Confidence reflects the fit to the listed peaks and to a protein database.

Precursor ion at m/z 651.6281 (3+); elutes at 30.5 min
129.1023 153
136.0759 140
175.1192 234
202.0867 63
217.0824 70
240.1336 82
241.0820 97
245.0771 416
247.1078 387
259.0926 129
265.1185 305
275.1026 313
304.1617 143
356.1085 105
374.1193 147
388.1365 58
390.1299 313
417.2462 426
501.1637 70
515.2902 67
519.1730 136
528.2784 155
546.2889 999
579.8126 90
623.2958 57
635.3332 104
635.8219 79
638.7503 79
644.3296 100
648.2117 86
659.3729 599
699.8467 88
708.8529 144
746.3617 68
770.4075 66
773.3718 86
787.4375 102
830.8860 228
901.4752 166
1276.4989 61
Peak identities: 175.1192 y1; 304.1617 y2; 417.2462 y3; 546.2889 y4; 659.3729 y5; 787.4375 y6; 901.4752 y7; 515.2902 y8(2+); 579.8126 y9(2+); 644.3296 y10(2+); 708.8529 y11(2+); 773.3718 y12(2+); 830.8860 y13(2+); 528.2784 y4-H2O; 770.4075 y6-NH3; 635.8219 y10-NH3(2+); 699.8467 y11-H2O(2+); 275.1026 b2-H2O; 390.1299 b3-H2O; 519.1730 b4-H2O; 648.2117 b5-H2O; 1276.4989 b10-H2O; 638.7503 b10-H2O(2+); 265.1185 a2; 217.0824 DE-CO internal; 241.0820 EE-H2O internal; 245.0771 DE internal; 259.0926 EE internal; 356.1085 DEE-H2O internal; 374.1193 DEE internal; 388.1365 EEE internal; 136.0759 immonium Y
Hits:
#1 EYDEEEEKNQLEIER (0.99)
Modified residues: none
Monoisotopic mass: 1951.8647 Da
Mass error: -1.1 ppm
Matched intensity: 86%
Cleavages seen: 13 of 14
From protein: Spliceosome associated factor 3, U4/U6 recycling protein (SART3, Q15020)
Location: 86-100
Taxon: Homo sapiens
Order not fixed by the main ion series: E1-Y2

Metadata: Species: Homo sapiens. Fragmentation by HCD.